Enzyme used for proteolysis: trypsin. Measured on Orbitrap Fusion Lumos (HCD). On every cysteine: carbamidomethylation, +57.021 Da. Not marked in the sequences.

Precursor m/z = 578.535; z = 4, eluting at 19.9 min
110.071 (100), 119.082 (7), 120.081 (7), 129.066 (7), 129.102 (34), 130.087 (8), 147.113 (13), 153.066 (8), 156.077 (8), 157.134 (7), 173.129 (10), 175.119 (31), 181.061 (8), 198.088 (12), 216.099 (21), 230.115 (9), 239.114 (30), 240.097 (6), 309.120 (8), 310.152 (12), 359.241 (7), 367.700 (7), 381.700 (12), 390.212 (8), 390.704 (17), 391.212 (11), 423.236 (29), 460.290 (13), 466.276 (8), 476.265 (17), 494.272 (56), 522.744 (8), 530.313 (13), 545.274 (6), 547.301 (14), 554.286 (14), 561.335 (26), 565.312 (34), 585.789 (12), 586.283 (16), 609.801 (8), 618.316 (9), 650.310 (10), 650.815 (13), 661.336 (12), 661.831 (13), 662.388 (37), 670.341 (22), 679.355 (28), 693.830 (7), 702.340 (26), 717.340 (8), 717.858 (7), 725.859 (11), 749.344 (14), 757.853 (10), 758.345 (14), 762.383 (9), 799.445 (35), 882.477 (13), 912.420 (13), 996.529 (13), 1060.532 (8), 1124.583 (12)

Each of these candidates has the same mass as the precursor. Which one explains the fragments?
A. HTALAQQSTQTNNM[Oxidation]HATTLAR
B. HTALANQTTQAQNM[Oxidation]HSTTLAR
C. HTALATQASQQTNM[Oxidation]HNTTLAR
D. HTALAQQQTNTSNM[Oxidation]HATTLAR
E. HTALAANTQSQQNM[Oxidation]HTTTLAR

E, that is, HTALAANTQSQQNM[Oxidation]HTTTLAR.

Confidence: 99%
Peak annotations:
- 110.071: immonium H
- 175.119: y1
- 198.088: NT-H2O internal
- 216.099: NT internal
- 230.115: TQ internal
- 239.114: b2
- 310.152: b3
- 359.241: y3
- 381.700: b8-H2O++
- 390.704: b8++
- 423.236: b4
- 460.290: y4
- 466.276: a5
- 476.265: b5-H2O
- 494.272: b5
- 547.301: b6-H2O
- 561.335: y5
- 565.312: b6
- 585.789: y10-H2O++
- 586.283: y10-NH3++
- 650.310: y11-NH3++
- 650.815: y11-NH3++ isotope
- 661.336: b7-H2O
- 662.388: y6
- 670.341: y12-CH4SO++
- 679.355: b7
- 693.830: y12-NH3++
- 702.340: y12++
- 757.853: y13-NH3++
- 762.383: b8-H2O
- 799.445: y7
- 882.477: y8-CH4SO
- 996.529: y9-CH4SO
- 1060.532: y9
- 1124.583: y10-CH4SO